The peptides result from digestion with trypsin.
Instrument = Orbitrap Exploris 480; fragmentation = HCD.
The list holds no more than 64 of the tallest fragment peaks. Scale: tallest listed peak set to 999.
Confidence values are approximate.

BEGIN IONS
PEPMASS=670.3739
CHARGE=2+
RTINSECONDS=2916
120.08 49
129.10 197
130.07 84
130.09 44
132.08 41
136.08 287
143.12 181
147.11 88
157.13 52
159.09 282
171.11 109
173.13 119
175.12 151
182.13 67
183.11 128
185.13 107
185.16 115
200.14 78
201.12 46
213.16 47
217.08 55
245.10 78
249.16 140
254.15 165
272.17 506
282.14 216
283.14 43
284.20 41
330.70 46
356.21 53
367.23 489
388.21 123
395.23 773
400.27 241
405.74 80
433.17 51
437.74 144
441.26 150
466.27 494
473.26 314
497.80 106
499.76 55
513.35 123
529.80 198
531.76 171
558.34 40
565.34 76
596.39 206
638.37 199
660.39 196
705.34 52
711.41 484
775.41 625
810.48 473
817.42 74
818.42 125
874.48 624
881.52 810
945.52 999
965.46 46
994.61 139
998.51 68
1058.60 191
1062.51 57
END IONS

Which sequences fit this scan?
{"[Gln->pyro-Glu]-QAVIAVDM[Oxidation]IKPR": "very high"}

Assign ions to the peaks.
y8+: 945.52
y8-CH4SO+: 881.52
b4+: 395.23
y6+: 775.41
y7+: 874.48
y2+: 272.17
b5+: 466.27
a4+: 367.23
y6-CH4SO+: 711.41
y7-CH4SO+: 810.48
y8++: 473.26
y3+: 400.27
b3+: 282.14
y5-CH4SO+: 596.39
precursor-CH4SO++: 638.37
y9++: 529.80
y5+: 660.39
y9+: 1058.60
int. AV-CO: 143.12
a3+: 254.15
y1+: 175.12
y8-CH4SO++: 441.26
y7++: 437.74
y9-CH4SO+: 994.61
y4+: 513.35
y6++: 388.21
int. VI-CO: 185.16
int. AV: 171.11
int. IA: 185.13
y9-CH4SO++: 497.80
y7-CH4SO++: 405.74
b6+: 565.34
y6-CH4SO++: 356.21
int. IA-CO: 157.13
int. AVDM[Oxidation]: 433.17
int. VI: 213.16
int. AVI: 284.20